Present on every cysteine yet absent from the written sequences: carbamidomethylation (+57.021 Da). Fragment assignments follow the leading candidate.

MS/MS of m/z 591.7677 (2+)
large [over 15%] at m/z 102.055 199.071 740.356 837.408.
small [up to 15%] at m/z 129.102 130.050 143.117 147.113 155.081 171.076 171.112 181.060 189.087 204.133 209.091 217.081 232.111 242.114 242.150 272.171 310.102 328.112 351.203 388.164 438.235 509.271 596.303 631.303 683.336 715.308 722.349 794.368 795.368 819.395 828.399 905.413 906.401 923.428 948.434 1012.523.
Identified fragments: 147.113 y1, 204.133 y2, 351.203 y3, 438.235 y4, 509.271 y5, 596.303 y6, 683.336 y7, 740.356 y8, 837.408 y9, 217.081 b2, 129.102 y1-18, 722.349 y8-18, 819.395 y9-18, 948.434 y10-18, 199.071 b2-18, 328.112 b3-18, 102.055 a1, 189.087 a2, 155.081 internal-PG, 242.114 internal-PGS
Peptide: ESEPGSSASFGK
Conf.: near certain, 99%
Could also be: none
PTMs: none
Theoretical neutral mass: 1181.5200 Da
Error: +0.7 ppm
Explained intensity: 73%
Neutral mass: 1181.521 Da
Residues whose order the peaks leave open: E1-S2

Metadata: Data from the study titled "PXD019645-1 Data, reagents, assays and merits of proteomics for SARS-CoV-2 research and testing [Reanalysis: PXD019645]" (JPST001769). Digestion: trypsin. Source instrument: Orbitrap Fusion Lumos.